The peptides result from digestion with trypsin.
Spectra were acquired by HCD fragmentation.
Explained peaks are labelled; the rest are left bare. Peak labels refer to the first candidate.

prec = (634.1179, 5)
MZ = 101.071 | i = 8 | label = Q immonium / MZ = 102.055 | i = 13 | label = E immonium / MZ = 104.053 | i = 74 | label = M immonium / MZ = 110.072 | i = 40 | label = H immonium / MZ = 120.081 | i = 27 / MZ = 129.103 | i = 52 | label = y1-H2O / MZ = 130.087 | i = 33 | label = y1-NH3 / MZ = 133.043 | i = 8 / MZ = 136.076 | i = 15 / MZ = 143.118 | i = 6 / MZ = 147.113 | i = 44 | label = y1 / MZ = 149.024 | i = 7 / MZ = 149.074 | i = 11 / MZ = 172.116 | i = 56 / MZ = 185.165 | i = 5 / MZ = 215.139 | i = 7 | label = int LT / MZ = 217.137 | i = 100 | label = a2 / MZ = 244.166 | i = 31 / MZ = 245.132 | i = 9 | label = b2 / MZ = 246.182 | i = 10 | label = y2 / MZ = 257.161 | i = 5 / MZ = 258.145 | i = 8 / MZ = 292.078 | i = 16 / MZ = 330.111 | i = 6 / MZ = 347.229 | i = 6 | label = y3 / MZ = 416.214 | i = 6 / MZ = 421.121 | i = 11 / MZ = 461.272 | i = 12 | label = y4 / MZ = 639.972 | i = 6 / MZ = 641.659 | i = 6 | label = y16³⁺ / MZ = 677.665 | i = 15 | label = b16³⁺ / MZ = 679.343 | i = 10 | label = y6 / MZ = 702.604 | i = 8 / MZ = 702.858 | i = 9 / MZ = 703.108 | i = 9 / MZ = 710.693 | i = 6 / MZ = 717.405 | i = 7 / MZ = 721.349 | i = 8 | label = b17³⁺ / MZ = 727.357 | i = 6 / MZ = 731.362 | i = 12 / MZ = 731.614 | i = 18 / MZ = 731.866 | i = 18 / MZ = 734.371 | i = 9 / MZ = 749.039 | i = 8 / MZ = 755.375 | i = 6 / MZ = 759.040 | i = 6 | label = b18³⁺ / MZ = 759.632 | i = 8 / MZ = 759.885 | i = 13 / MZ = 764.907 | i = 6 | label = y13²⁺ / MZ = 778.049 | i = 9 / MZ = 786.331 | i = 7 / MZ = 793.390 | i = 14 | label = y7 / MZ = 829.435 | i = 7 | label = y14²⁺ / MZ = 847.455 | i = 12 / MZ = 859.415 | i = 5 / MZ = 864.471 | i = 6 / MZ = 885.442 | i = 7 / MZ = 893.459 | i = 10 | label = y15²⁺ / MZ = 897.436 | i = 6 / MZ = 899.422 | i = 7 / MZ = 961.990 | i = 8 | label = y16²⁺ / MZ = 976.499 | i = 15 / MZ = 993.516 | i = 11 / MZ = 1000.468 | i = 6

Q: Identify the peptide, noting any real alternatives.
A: {"MIDERQQELTHQEHRVMLVNSMNTVK": "99%"}

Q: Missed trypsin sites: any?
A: Missed sites: 2, after R5 and R15.

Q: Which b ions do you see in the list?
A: b2, b16, b17 and b18.